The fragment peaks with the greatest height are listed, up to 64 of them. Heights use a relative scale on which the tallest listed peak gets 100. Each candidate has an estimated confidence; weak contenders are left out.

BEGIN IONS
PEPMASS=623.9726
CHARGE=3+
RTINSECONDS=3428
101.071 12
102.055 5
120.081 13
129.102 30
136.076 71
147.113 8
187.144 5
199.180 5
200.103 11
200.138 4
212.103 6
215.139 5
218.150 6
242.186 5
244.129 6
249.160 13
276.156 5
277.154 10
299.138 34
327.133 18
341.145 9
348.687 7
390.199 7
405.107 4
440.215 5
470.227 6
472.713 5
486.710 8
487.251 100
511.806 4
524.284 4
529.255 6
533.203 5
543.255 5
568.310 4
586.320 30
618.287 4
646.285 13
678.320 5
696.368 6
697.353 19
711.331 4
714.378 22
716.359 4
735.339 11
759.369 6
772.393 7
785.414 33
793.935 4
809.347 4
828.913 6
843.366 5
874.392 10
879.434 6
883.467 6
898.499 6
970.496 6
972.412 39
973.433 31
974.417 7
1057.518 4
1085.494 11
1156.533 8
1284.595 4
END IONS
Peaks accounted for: y1 +K at 147.113, y2 +E at 276.156, y3 +N at 390.199, y4 +P at 487.251, y4²⁺ at 244.129, y5 +V at 586.320, y6 +Q at 714.378, y7 +A at 785.414, y8 +L at 898.499, y13²⁺ at 772.393, b2 +YY at 327.133, b3 +L at 440.215, b4 +K at 568.310, b6 +C[Carbamidomethyl]D at 843.366, b7 +E at 972.412, b7²⁺ at 486.710, b8 +L at 1085.494, b8²⁺ at 543.255, b9 +A at 1156.533, b10 +Q at 1284.595, y1-H2O at 129.102, y4-NH3 at 470.227, y6-H2O at 696.368, y6-NH3 at 697.353, y6-H2O²⁺ at 348.687, a2 at 299.138, internal-AQ at 200.103, internal-PN at 212.103, internal-LK at 242.186, internal-YL-CO at 249.160, internal-YL at 277.154, internal-PNE at 341.145, internal-C[Carbamidomethyl]DE at 405.107, internal-KC[Carbamidomethyl]DE at 533.203, Q immonium at 101.071, E immonium at 102.055, Y immonium at 136.076
Leading candidate: YYLKC[Carbamidomethyl]DELAQVPNEK [high]
Molecular formula: C83H128N20O27S | Monoisotopic mass: 1868.8979 Da | Precursor error: -1.0 ppm | Matched intensity: 76% | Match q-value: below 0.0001 | Observed mass: 1868.896 Da | Order taken from the database: C5-D6

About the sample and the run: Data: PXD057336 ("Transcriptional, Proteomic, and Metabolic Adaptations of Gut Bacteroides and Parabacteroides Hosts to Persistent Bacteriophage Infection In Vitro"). For digestion, trypsin was used. Instrument: Orbitrap Exploris 480, HCD.